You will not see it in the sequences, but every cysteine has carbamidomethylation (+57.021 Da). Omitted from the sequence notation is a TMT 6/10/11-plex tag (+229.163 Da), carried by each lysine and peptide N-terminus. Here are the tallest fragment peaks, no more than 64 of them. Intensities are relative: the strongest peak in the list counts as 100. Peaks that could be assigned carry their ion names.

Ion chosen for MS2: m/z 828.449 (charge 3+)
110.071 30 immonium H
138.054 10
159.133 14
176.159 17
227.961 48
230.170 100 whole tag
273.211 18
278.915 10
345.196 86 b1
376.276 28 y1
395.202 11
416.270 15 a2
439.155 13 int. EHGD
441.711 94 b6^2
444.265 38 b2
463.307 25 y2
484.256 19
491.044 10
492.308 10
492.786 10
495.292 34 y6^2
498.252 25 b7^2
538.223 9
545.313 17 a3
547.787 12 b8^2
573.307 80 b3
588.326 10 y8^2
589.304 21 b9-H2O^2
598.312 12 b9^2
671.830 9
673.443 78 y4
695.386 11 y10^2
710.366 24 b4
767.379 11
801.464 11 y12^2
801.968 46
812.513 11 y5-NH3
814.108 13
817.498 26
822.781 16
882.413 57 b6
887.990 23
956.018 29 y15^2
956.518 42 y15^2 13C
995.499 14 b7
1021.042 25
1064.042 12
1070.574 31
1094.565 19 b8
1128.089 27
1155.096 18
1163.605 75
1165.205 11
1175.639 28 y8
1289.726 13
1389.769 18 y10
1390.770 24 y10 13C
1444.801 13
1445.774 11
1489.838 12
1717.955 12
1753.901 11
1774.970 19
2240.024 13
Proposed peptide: DVEHGDIVTIGECRPLSK, very strong, 99%
Molecular formula: C101[13C]8H181N27[15N]2O34S; Monoisotopic mass: 2482.3256 Da; Matched intensity: 61%; Bonds covered: 13 of 17; Neutral mass: 2482.325 Da

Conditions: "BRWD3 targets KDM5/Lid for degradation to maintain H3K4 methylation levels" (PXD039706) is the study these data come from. Taxon: Drosophila melanogaster. Experimental condition: material: embryos; time: 18-24 h after egg laying; extract: anti-HA immunoprecipitation; mixed conditions: BRWD3-HA IP and Oregon-R control IP, 3 replicates each. Proteins were proteolysed with trypsin. Fragmentation: HCD; instrument: Orbitrap Fusion.